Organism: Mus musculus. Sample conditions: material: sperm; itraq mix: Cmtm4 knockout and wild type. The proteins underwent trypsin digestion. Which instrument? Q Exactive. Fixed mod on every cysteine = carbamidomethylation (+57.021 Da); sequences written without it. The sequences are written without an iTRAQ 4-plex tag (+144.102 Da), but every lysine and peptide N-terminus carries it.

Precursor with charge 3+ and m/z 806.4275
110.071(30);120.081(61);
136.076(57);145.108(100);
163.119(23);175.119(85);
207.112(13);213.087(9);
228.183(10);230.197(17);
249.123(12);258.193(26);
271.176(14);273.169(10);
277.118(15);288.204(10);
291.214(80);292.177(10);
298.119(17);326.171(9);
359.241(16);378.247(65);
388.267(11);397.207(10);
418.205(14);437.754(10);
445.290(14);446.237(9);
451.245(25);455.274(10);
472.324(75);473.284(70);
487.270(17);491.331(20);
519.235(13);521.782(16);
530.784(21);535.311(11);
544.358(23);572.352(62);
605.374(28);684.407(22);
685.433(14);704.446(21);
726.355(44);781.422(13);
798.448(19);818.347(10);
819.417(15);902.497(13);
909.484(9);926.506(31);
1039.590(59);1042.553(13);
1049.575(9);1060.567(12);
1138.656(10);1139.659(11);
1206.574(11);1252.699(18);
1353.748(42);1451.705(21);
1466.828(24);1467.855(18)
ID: SFRPAAQASFEDYVVNISK
Match probability: 0.99
Alternatives: none in contention
PTMs: only the fixed ones
Chemical formula: C104[13C]6H169N27[15N]2O32
Calculated mass: 2416.2630 Da
Share of listed intensity explained: 37%
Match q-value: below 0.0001
Source protein: E3 ubiquitin-protein ligase Trim36 (Trim36, Q80WG7)
Residues: 384-402
Species: Mus musculus
Neutral mass: 2416.261 Da
Annotated peaks: 120.08 [imm. F]; 136.08 [imm. Y]; 145.11 [whole tag]; 291.21 [y1]; 378.25 [y2]; 487.27 [b8^2]; 491.33 [y3]; 521.78 [b9-H2O^2]; 530.78 [b9^2]; 535.31 [b3]; 605.37 [y4]; 704.45 [y5]; 726.36 [b12^2]; 902.50 [b7]; 1042.55 [b9-H2O]; 1060.57 [b9]; 1451.71 [b12]